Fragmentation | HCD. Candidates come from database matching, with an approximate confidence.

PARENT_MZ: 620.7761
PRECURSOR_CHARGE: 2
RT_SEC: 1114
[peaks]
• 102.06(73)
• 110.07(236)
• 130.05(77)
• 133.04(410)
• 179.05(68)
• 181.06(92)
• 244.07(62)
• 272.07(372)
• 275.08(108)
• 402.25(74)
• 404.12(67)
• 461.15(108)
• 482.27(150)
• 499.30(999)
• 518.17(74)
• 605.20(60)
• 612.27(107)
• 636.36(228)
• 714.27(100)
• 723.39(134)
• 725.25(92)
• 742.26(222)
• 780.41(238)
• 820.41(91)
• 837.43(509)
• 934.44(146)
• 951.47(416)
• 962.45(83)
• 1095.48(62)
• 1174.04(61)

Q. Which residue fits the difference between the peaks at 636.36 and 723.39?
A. Delta = 87.03; match: serine (S) (residue mass 87.03).

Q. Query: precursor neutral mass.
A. 1239.538 Da. Working: subtract the proton mass 1.00728 from the m/z, then multiply by 2.

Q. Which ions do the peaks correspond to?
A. 102.06 a1+ | 110.07 imm. H | 130.05 b1+ | 133.04 imm. C(cam) | 272.07 b2-H2O+ | 275.08 C[Carbamidomethyl]N internal | 402.25 y3+ | 404.12 b3+ | 461.15 b4+ | 482.27 y4-NH3+ | 499.30 y4+ | 518.17 b5+ | 605.20 b6+ | 612.27 parent-NH3++ | 636.36 y5+ | 723.39 y6+ | 742.26 b7+ | 780.41 y7+ | 820.41 y8-NH3+ | 837.43 y8+ | 934.44 y9-NH3+ | 951.47 y9+

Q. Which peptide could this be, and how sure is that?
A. [Acetyl]-SC[Carbamidomethyl]NGGSHPRIN
P(correct): 0.99

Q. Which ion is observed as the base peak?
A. The signal at m/z 499.30 is annotated y4+: the last 4 residues (PRIN), charge 1+.

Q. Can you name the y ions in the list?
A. y3, y4, y5, y6, y7, y8 and y9.